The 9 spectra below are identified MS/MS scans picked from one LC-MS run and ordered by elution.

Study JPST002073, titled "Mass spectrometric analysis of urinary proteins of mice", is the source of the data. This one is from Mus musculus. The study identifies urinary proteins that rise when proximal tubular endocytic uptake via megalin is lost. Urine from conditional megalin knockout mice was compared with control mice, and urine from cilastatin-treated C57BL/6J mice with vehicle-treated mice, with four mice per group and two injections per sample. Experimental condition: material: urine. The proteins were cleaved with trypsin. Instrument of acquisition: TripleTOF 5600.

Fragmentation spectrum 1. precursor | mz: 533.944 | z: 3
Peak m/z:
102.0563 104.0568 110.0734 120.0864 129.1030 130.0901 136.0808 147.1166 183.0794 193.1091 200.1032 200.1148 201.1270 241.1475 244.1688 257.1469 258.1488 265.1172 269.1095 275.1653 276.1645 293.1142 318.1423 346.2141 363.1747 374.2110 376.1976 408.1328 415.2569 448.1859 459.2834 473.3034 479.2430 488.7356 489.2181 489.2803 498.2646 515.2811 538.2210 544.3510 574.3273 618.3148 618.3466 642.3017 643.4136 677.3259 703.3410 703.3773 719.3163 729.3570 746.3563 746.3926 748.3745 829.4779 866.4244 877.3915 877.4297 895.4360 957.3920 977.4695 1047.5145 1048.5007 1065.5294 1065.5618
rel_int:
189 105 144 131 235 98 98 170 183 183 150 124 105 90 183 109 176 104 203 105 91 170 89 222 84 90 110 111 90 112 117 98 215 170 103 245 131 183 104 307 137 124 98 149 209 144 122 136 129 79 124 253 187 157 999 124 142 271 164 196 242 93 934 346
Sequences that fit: {"HMPLYEGEVATKPK": 0.90}
Backbone bonds with an ion: 8 of 13
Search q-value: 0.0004
Species: Mus musculus
Fragment assignments: imm. E = 102.0563; imm. H = 110.0734; y1-H2O = 129.1030; y2 = 244.1688; b2 = 269.1095; y4 = 473.3034; b4 = 479.2430; y5 = 544.3510; b5 = 642.3017; y6 = 643.4136; y8 = 829.4779

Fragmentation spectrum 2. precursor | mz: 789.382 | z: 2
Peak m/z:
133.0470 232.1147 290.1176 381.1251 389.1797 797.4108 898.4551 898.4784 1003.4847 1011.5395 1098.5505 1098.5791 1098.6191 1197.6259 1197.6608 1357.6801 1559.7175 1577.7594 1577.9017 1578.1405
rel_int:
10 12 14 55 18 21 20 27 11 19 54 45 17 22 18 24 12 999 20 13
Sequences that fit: {"GYC[+57.0215]VSLTSNTGYKK": 0.90}
Backbone bonds with an ion: 6 of 13
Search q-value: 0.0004
Species: Mus musculus
Fragment assignments: b3 = 381.1251; y7 = 797.4108; y8 = 898.4551; y9 = 1011.5395; y10 = 1098.5791; y11 = 1197.6608; y12 = 1357.6801; p = 1577.7594

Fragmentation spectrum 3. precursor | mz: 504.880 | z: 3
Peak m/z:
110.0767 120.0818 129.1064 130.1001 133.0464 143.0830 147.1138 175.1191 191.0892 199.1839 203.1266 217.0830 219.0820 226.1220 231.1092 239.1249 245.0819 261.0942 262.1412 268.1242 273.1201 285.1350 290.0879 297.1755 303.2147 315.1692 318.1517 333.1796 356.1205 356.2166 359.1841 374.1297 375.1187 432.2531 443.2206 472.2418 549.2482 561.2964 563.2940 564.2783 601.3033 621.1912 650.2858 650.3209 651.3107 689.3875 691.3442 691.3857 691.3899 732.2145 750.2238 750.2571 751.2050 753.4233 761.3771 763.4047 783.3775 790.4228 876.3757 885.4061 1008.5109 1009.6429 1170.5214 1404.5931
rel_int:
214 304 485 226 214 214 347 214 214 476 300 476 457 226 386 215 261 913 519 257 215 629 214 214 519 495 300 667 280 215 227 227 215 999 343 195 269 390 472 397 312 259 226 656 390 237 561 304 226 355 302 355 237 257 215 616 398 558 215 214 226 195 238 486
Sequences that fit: {"DEEC[+57.0215]SELSMVADK": 0.99}
Backbone bonds with an ion: 9 of 12
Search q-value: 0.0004
Fragment assignments: y1 = 147.1138; a2 = 217.0830; b2 = 245.0819; y2 = 262.1412; y3-H2O = 315.1692; internal SMV = 318.1517; y3 = 333.1796; y4 = 432.2531; y5 = 563.2940; b5 = 621.1912; y6 = 650.3209; b6-H2O = 732.2145; b6 = 750.2238; y7 = 763.4047

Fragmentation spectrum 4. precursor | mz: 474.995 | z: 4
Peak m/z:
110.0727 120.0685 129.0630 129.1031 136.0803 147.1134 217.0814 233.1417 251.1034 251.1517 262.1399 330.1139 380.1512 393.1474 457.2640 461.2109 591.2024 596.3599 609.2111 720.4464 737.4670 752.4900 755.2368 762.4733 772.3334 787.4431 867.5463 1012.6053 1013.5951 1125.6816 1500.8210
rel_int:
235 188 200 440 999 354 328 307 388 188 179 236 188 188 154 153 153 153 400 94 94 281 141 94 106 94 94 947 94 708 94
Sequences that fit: {"TDYDNYIM[+15.9949]IHLINKK": 0.98}
Backbone bonds with an ion: 7 of 14
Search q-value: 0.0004
Fragment assignments: imm. H = 110.0727; y1-H2O = 129.1031; y1 = 147.1134; b2 = 217.0814; internal IH = 251.1517; b3 = 380.1512; b5-H2O = 591.2024; b5 = 609.2111; y6 = 752.4900; b6-NH3 = 755.2368; y8 = 1012.6053; y9 = 1125.6816

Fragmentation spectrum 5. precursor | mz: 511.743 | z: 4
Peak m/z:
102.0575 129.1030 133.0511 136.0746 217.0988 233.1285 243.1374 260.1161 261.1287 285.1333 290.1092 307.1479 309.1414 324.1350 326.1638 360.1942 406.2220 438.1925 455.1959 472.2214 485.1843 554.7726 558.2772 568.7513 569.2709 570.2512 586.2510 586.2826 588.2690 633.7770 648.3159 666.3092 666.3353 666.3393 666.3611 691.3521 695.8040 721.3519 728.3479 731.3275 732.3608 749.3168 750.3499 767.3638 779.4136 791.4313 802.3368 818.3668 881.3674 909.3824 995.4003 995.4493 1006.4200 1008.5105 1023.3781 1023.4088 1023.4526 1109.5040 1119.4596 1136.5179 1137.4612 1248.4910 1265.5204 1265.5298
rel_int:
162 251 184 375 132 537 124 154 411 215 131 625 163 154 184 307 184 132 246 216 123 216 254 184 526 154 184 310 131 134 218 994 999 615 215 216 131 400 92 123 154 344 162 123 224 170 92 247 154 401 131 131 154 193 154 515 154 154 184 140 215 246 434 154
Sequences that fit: {"WRENYC[+57.0215]NLELPYVC[+57.0215]K": 0.99}
Backbone bonds with an ion: 11 of 14
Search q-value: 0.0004
Species: Mus musculus
Fragment assignments: y1-H2O = 129.1030; imm. Y = 136.0746; b4-NH3^2 = 285.1333; y2 = 307.1479; b2-NH3 = 326.1638; internal PYV = 360.1942; y3 = 406.2220; b6^2 = 455.1959; b3 = 472.2214; a4 = 558.2772; b8^2 = 568.7513; y4 = 569.2709; b4 = 586.2826; y10^2 = 648.3159; y5 = 666.3353; b5-H2O = 731.3275; y6 = 779.4136; b6 = 909.3824; b7 = 1023.4088; b8-NH3 = 1119.4596; b8 = 1136.5179; b9-NH3 = 1248.4910; b9 = 1265.5298

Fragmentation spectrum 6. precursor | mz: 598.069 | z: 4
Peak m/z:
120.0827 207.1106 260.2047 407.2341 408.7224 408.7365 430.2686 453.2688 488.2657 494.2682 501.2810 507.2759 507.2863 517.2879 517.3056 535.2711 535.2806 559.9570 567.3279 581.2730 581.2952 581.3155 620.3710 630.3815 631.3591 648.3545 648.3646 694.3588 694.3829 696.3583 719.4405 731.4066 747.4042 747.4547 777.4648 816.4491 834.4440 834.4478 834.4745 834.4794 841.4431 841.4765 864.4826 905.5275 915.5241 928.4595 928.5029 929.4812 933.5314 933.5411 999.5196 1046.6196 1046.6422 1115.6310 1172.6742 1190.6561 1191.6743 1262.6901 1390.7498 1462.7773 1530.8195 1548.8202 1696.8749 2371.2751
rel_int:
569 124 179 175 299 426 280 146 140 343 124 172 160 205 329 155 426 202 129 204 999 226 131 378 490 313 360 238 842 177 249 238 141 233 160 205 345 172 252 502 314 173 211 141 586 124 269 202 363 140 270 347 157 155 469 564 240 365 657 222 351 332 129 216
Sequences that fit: {"RPSGHLVSVLSGAEASFLSSM[+15.9949]IK": 0.99}
Backbone bonds with an ion: 15 of 22
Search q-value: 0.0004
Species: Mus musculus
Fragment assignments: imm. F = 120.0827; y3 = 407.2341; b8-H2O^2 = 408.7224; y4-CH4SO = 430.2686; y4 = 494.2682; b5 = 535.2711; b11^2 = 567.3279; y5 = 581.2952; y6-CH4SO = 630.3815; b13^2 = 631.3591; b6 = 648.3545; y6 = 694.3829; b15^2 = 731.4066; b8-H2O = 816.4491; b8 = 834.4478; y7 = 841.4431; y8-CH4SO = 864.4826; b9-H2O = 915.5241; b9 = 933.5314; y9 = 999.5196; b10 = 1046.6196; b11-H2O = 1115.6310; b12-H2O = 1172.6742; b12 = 1190.6561; b14 = 1390.7498; b16-H2O = 1530.8195; b16 = 1548.8202

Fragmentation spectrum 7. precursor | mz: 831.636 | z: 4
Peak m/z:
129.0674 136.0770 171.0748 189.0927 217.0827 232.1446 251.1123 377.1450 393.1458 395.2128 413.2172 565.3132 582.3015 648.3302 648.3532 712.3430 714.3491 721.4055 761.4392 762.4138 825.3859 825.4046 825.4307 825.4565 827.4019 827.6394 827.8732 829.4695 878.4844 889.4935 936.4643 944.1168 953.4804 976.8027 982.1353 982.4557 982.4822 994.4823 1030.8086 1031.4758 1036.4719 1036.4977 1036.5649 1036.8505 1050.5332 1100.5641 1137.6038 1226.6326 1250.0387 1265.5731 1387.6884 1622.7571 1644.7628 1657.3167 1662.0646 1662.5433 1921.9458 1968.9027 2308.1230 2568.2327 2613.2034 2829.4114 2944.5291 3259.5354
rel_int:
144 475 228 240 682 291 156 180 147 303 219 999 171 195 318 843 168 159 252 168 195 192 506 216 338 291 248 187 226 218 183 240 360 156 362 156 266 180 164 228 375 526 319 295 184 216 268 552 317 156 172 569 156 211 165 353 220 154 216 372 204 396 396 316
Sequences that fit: {"TDYDNFLM[+15.9949]AHLINEKDGETFQLM[+15.9949]GLYGR": 0.90}
Backbone bonds with an ion: 13 of 27
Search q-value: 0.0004
Fragment assignments: imm. Y = 136.0770; b2 = 217.0827; y2 = 232.1446; internal DNF = 377.1450; y7^2 = 413.2172; y5 = 565.3132; y6-CH4SO = 648.3532; y6 = 712.3430; y7 = 825.4307; y8-CH4SO = 889.4935; y8-NH3 = 936.4643; y8 = 953.4804; y25^3 = 982.1353; b26^3 = 1031.4758; y26^3 = 1036.4977; y9-CH4SO = 1036.5649; y18^2 = 1050.5332; y9 = 1100.5641; y10-CH4SO = 1137.6038; b21^2 = 1250.0387; y12 = 1387.6884; y20 = 2308.1230; y22 = 2568.2327; y24 = 2829.4114

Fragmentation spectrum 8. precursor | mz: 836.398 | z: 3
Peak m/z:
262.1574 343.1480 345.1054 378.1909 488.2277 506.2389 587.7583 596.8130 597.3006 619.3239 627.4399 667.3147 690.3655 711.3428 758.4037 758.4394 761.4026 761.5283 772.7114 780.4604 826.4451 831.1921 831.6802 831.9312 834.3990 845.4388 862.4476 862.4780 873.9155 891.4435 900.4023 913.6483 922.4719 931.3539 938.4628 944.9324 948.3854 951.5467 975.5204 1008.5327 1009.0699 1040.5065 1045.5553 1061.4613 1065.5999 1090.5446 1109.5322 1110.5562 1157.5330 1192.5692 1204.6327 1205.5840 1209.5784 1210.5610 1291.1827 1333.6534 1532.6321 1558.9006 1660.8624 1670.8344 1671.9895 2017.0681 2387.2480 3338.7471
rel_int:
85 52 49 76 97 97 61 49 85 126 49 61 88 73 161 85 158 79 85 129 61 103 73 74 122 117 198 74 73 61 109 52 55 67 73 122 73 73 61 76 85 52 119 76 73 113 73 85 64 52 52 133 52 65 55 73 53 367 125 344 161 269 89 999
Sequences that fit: {"NAC[+57.0215]GINC[+57.0215]SALLQDDITAAIQC[+57.0215]AK": 0.90}
Backbone bonds with an ion: 10 of 22
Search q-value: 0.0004
Fragment assignments: y4-H2O = 488.2277; y4 = 506.2389; y5 = 619.3239; y12^2 = 667.3147; y6 = 690.3655; y7 = 761.4026; y8 = 862.4476; b9-NH3 = 931.3539; y9 = 975.5204; b10 = 1061.4613; y10 = 1090.5446; y11 = 1205.5840; y12 = 1333.6534; b14 = 1532.6321

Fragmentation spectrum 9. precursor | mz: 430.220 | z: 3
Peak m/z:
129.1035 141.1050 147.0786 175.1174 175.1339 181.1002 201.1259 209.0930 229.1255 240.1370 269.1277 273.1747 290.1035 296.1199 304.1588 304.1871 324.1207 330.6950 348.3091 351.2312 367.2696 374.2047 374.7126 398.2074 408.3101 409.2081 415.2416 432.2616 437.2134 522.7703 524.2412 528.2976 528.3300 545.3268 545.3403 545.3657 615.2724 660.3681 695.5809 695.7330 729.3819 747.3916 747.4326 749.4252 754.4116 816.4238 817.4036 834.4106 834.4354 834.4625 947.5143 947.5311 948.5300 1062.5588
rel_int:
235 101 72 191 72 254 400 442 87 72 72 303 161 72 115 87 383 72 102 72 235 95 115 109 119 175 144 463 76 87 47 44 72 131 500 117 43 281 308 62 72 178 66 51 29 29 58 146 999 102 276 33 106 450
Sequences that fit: {"EPDLSSDIKER": 0.99}
Backbone bonds with an ion: 9 of 10
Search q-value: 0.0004
Fragment assignments: y1 = 175.1174; b2-H2O = 209.0930; y4^2 = 273.1747; y2 = 304.1588; b3-H2O = 324.1207; y6^2 = 374.2047; y7-NH3^2 = 409.2081; y3 = 432.2616; y9-H2O^2 = 522.7703; b5-H2O = 524.2412; y4 = 545.3403; y5 = 660.3681; y6-H2O = 729.3819; y6 = 747.3916; y7-H2O = 816.4238; y7-NH3 = 817.4036; y7 = 834.4354; y8 = 947.5143; y9 = 1062.5588